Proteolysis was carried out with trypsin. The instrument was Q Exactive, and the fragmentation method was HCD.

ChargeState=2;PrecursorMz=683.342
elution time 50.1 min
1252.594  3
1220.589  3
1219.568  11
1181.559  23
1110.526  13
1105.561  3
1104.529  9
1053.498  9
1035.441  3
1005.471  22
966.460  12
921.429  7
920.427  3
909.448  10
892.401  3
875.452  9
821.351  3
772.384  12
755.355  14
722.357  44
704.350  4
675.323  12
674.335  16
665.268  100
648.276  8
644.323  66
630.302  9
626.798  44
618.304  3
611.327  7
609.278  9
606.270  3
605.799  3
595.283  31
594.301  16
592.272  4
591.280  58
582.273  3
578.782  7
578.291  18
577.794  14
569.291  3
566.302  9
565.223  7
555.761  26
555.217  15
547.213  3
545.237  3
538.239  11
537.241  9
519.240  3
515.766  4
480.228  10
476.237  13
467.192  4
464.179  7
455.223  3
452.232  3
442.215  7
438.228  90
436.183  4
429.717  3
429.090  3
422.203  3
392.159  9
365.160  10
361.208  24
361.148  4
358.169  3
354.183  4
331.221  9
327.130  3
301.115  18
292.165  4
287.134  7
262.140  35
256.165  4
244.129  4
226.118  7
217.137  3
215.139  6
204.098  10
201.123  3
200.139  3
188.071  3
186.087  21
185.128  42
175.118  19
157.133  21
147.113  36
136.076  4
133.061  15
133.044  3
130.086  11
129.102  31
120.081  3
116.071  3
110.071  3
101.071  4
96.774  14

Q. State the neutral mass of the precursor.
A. Evaluating 2 × (m/z − 1.00728) gives 1364.669 Da.

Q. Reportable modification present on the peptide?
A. No modifications to list.

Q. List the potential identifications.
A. IAAGSGHQPADVDK
Reliability: confident

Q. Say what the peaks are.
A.
* 101.071 = imm. Q
* 110.071 = imm. H
* 129.102 = y1-18
* 130.086 = y1-17
* 147.113 = y1
* 157.133 = a2
* 185.128 = b2
* 226.118 = internal QP
* 244.129 = y2-18
* 256.165 = b3
* 262.140 = y2
* 287.134 = internal AAGS
* 361.208 = y3
* 455.223 = y8^2+
* 476.237 = y4
* 555.761 = y11^2+
* 566.302 = a7
* 582.273 = y12-18^2+
* 591.280 = y12^2+
* 594.301 = b7
* 626.798 = y13^2+
* 644.323 = y6
* 674.335 = prec-18^2+
* 704.350 = b8-18
* 722.357 = b8
* 755.355 = y7-17
* 772.384 = y7
* 909.448 = y8
* 966.460 = y9
* 1005.471 = b11
* 1053.498 = y10
* 1104.529 = b12
* 1110.526 = y11
* 1181.559 = y12
* 1219.568 = b13
* 1252.594 = y13

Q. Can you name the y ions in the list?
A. y1, y2, y3, y4, y6, y7, y8, y9, y10, y11, y12 and y13.